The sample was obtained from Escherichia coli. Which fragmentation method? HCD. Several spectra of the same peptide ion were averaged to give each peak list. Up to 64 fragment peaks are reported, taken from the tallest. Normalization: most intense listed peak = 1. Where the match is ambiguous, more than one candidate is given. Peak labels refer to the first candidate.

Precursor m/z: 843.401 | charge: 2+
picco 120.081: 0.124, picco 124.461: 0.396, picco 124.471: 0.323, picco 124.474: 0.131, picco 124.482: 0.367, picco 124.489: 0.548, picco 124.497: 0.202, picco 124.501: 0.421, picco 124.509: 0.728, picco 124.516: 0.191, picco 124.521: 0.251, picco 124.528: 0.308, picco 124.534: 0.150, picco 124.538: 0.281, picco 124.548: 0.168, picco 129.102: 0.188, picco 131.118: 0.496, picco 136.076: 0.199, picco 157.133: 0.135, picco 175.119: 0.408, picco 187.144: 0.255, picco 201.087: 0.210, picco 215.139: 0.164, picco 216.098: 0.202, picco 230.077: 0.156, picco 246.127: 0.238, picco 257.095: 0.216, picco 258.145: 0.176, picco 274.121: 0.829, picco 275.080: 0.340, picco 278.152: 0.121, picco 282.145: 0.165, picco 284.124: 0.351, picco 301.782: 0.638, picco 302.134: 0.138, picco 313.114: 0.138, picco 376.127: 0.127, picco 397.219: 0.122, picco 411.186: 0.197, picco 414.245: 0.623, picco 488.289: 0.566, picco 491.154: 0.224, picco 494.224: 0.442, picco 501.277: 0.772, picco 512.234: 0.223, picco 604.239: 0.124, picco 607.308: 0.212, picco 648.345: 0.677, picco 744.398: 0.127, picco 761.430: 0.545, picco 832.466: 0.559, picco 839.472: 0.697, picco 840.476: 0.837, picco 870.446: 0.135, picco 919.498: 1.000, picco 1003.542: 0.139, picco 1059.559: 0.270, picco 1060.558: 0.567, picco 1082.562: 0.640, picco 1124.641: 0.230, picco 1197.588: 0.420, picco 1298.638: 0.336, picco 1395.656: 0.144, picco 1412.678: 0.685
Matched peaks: 175.119 y(1) +R, 414.245 y(4) +PAA, 501.277 y(5) +S, 648.345 y(6) +F, 761.430 y(7) +L, 832.466 y(8) +A, 919.498 y(9) +S, 1082.562 y(10) +Y, 1197.588 y(11) +D, 1298.638 y(12) +T, 1412.678 y(13) +N, 274.121 b(2) +IC(+57.02), 604.239 b(5) +NTD, 397.219 y(4)-NH3, 744.398 y(7)-NH3, 1395.656 y(13)-NH3, 246.127 a(2), 376.127 internal C(+57.02)NT, 491.154 internal C(+57.02)NTD, 120.081 imm. F, 136.076 imm. Y
Top candidate: IC(+57.02)NTDYSALFSPAAR - 99%
PTMs: carbamidomethylation on C2 | Share of listed intensity explained: 41% | Bonds covered: 11 of 14 | Order not shown by the fragments: I1-C2, P12-A14